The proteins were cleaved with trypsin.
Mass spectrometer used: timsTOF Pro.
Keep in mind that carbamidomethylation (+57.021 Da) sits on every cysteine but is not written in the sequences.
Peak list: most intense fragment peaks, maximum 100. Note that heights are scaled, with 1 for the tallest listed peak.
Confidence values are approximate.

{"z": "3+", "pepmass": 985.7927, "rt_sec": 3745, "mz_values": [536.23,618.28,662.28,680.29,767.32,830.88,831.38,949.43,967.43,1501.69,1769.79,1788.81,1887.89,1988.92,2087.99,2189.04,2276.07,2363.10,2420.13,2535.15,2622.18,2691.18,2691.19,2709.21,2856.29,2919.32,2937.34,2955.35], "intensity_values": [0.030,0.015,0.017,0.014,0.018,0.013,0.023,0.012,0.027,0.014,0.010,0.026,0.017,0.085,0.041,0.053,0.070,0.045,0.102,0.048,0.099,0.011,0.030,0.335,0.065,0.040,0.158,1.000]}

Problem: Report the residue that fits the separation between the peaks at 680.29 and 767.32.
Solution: For a gap of 87.03, the match is serine (S), with residue mass 87.03.

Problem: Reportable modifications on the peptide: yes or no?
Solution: No modification to report.

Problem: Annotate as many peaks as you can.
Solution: y5 = 618.28; y15^2+ = 830.88; y16 +Q = 1788.81; y17 +V = 1887.89; y18 +T = 1988.92; y19 +V = 2087.99; y20 +T = 2189.04; y21 +S = 2276.07; y22 +S = 2363.10; y23 +G = 2420.13; y24 +D = 2535.15; y25 +S = 2622.18; y26 +S = 2709.21; y27 +F = 2856.29; b5 = 536.23; b7 +GS = 680.29; b8 +S = 767.32; b10 +TV = 967.43; y26-H2O = 2691.19; b7-H2O = 662.28; b10-H2O = 949.43; prec = 2955.35; y15^2+ iso1 = 831.38

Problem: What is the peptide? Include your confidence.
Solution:
  VFSSDGSSTVTVQSAGDTHLFDVNQDNK, probability 99%